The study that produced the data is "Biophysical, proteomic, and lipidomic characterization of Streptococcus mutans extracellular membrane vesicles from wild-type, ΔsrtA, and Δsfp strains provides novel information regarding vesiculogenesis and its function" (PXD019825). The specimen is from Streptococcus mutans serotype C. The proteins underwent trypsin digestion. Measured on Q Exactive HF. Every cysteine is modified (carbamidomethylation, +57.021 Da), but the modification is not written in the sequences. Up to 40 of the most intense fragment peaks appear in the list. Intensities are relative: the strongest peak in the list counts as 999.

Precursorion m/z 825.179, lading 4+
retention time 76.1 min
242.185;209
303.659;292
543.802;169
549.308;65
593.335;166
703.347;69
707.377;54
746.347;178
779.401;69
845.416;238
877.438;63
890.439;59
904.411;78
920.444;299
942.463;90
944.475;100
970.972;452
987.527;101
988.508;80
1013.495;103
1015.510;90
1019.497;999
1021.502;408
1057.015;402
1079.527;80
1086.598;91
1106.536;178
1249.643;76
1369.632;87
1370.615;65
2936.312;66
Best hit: IKPSRFEEVVATTSLNRPGASDYTENFIR
Reliability: 90%
Modifications: none
Matched intensity: 72%
Cleavages seen: 11 of 28
From protein: DNA polymerase III subunit alpha (IGS65_002345, A0AAX1K3L9)
Position in protein: 554-582
Species: Streptococcus mutans
Measured neutral mass: 3296.687 Da
Order taken from the database: I1-K2, P3-E8, S14-R17, P18-D22, T24-E25, N26-R29
Peaks accounted for:
242.185,b2
543.802,b9²⁺
549.308,y4
593.335,b10²⁺
746.347,internal PSRFEE
779.401,y6
920.444,y16²⁺
942.463,y7
970.972,y17²⁺
987.527,b8
1019.497,y27³⁺
1021.502,y18²⁺
1057.015,y19²⁺
1086.598,b9
1106.536,y20²⁺
1369.632,y12